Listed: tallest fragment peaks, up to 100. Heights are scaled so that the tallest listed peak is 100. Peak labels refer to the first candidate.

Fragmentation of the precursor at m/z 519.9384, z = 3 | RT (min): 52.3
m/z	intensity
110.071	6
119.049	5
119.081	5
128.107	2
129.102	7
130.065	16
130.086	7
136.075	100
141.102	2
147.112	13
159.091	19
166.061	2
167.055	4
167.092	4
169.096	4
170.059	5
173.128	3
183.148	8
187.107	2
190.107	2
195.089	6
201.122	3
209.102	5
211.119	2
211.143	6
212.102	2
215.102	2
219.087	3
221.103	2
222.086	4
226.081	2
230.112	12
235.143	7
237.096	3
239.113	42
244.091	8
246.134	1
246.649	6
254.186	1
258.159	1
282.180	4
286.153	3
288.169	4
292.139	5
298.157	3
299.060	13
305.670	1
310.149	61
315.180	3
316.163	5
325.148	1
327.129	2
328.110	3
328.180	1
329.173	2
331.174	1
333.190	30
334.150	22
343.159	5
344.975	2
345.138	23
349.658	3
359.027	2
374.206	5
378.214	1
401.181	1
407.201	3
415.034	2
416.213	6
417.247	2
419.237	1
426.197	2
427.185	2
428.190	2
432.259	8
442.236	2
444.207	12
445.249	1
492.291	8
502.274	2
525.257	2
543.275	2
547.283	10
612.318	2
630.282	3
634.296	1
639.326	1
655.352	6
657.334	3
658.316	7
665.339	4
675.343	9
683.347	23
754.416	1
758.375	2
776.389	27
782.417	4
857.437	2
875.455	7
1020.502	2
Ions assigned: imm(H) 110.071 | y1-H2O 129.102 | y1-NH3 130.086 | imm(Y) 136.075 | internal-AP-CO 141.102 | y1 147.112 | imm(W) 159.091 | internal-AP 169.096 | internal-VT-CO 173.128 | internal-PI-CO 183.148 | internal-DV-CO 187.107 | internal-VT 201.122 | internal-HA 209.102 | a2 211.119 | internal-PI 211.143 | internal-TQ-H2O 212.102 | internal-DV 215.102 | b2-H2O 221.103 | internal-TQ 230.112 | b2 239.113 | internal-QD 244.091 | internal-VW-CO 258.159 | internal-API 282.180 | internal-VW 286.153 | b3-H2O 292.139 | b3 310.149 | y2-H2O 315.180 | y2-NH3 316.163 | internal-TQD-H2O 327.129 | y5-H2O 2+ 329.173 | y2 333.190 | internal-QDV 343.159 | internal-TQD 345.138 | internal-PIY 374.206 | internal-DVW 401.181 | b4 407.201 | internal-HAPI 419.237 | y3 432.259 | b8 2+ 442.236 | internal-VTQD 444.207 | b5-H2O 502.274 | y4 547.283 | a6 655.352 | y5-H2O 657.334 | y5-NH3 658.316 | b6-H2O 665.339 | y5 675.343 | b6 683.347 | a7 754.416 | y6-H2O 758.375 | y6 776.389 | b7 782.417 | y7 875.455 | y8-H2O 1020.502
Best hit: THAPIYVTQDVWK
Chance of being right: 0.99
Next best: none in contention
Theoretical neutral mass: 1556.7987 Da
Mass error: -3.4 ppm
Intensity explained: 75%
From protein: BFN domain-containing protein (NITMOv2_1763, A0A0K2GB60)
Neutral mass: 1556.793 Da
Residues whose order the peaks leave open: T1-H2, I5-Y6

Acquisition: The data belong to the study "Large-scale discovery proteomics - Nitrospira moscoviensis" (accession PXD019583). Species of origin: Nitrospira moscoviensis. Sample conditions: run type: fraction series; strain: M-1; genome: NZ_CP011801.1; material: cells; medium: NOB mineral salts medium with nitrite; setting: membrane bioreactor, steady state; extract: soluble protein fraction, high pH reversed-phase fractionated; fraction: high pH fraction 5. Digestion enzyme: trypsin. Run on Q Exactive.